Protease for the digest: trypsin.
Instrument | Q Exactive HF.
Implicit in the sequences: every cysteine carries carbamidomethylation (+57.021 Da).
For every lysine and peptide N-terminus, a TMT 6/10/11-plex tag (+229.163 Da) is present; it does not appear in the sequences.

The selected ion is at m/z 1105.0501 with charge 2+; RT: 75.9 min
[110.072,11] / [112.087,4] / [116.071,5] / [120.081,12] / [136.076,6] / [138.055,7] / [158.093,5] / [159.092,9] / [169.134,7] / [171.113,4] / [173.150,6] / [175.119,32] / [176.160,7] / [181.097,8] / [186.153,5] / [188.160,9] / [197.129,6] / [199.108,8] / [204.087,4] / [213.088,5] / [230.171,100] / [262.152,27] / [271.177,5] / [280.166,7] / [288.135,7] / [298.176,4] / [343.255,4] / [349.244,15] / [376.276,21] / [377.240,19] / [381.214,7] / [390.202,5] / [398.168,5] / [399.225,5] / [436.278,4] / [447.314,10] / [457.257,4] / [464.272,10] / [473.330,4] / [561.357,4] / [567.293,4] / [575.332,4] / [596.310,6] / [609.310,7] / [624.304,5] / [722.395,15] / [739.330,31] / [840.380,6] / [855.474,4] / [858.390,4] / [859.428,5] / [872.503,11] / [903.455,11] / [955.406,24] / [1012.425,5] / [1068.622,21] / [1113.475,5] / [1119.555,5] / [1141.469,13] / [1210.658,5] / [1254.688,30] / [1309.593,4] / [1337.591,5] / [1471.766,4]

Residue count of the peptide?
17 residues.

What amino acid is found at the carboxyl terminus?
Arginine, R.

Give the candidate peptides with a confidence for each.
* FSCDTDGEPVPTVTWLR [99%]

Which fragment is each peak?
112.087 -> Imm-R-NH3, 120.081 -> Imm-F, 158.093 -> y1-NH3, 159.092 -> Imm-W, 169.134 -> internal PV-CO, 171.113 -> internal PT-CO, 175.119 -> y1, 181.097 -> internal PT-H2O, 197.129 -> internal PV, 199.108 -> internal PT, 230.171 -> whole tag, 271.177 -> y2-NH3, 280.166 -> internal VPT-H2O, 288.135 -> internal TW, 298.176 -> internal VPT, 349.244 -> a1, 377.240 -> b1, 399.225 -> internal PTVT, 436.278 -> a2, 457.257 -> y3-NH3, 464.272 -> b2, 575.332 -> y4, 596.310 -> a3, 624.304 -> b3, 739.330 -> b4, 840.380 -> b5, 855.474 -> y7-NH3, 872.503 -> y7, 955.406 -> b6, 1012.425 -> b7, 1068.622 -> y9, 1113.475 -> a8, 1141.469 -> b8, 1254.688 -> y11, 1309.593 -> a10, 1337.591 -> b10

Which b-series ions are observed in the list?
b1, b2, b3, b4, b5, b6, b7, b8 and b10.

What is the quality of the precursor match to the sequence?
The computed m/z is 1105.0435; the error is therefore +6.0 ppm.

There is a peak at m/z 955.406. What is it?
The ion at m/z 955.406 is b6, corresponding to the first 6 residues (FSCDTD), charge 1+.

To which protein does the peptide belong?
Titin (Ttn, A2ASS6), residues 34369 to 34385.